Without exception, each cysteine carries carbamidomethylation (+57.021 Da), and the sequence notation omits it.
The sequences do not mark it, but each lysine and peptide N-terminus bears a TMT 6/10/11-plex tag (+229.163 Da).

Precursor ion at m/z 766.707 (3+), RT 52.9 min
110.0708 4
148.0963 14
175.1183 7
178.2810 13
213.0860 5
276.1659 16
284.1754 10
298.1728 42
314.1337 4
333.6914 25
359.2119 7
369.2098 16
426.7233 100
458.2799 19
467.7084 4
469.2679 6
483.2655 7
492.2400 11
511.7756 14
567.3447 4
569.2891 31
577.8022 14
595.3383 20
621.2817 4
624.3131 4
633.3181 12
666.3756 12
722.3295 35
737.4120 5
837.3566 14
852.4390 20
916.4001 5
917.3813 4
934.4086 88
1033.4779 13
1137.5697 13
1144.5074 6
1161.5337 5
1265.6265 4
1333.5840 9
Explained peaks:
175.1183 y1 +R
276.1659 y2 +T
492.2400 y4 +SE
621.2817 y5 +E
722.3295 y6 +T
837.3566 y7 +D
934.4086 y8 +P
467.7084 y8²⁺
1033.4779 y9 +V
1161.5337 y10 +Q
1333.5840 y12 +GD
359.2119 b1 +E
458.2799 b2 +V
595.3383 b3 +H
298.1728 b3²⁺
666.3756 b4 +A
333.6914 b4²⁺
737.4120 b5 +A
369.2098 b5²⁺
852.4390 b6 +D
426.7233 b6²⁺
483.2655 b7²⁺ +L
511.7756 b8²⁺ +G
1137.5697 b9 +D
569.2891 b9²⁺
1265.6265 b10 +Q
633.3181 b10²⁺
916.4001 y8-H2O
917.3813 y8-NH3
1144.5074 y10-NH3
624.3131 b10-H2O²⁺
567.3447 a3
213.0860 internal PD
314.1337 internal PDT
110.0708 immonium H
Best candidate: EVHAADLGDQVPDTESETR, 99%
Modified residues: only the fixed ones; Molecular formula: C92[13C]4H153N26[15N]O38; Bonds covered: 17 of 18; Source protein: Complement C3 (C3, A0A8C0NYP3); Position in protein: 1011-1029; Precursor neutral mass: 2297.099 Da; Order not fixed by the main ion series: S16-E17

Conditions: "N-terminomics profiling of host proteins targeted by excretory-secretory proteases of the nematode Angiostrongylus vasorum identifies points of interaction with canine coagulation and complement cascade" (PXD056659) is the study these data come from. The study covers Canis lupus familiaris and Angiostrongylus vasorum. Experimental condition: material: serum; health: healthy; tmt channels: Angiostrongylus vasorum ESP-treated and PBS control, 5 dogs each; extract: post-polymer N-terminal peptides (TAILS). Peptides were generated by digestion with trypsin. The measurements used Orbitrap Fusion Lumos as the mass spectrometer and HCD for fragmentation.